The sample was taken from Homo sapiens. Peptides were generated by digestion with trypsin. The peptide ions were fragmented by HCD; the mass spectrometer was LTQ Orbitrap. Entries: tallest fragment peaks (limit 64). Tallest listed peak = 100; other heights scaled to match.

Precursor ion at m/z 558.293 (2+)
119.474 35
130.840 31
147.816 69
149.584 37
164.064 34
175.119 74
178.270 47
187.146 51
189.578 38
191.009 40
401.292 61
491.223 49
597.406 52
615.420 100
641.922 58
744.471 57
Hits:
1. [Gln->pyro-Glu]-QEMETILLR 0.98
PTMs: cyclisation to pyroglutamate on the N-terminus; Share of listed intensity explained: 41%; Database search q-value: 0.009; Protein's organism: Homo sapiens; Precursor neutral mass: 1114.571 Da
Peak annotations:
175.12: y1
401.29: y3
615.42: y5
744.47: y6
597.41: y5-18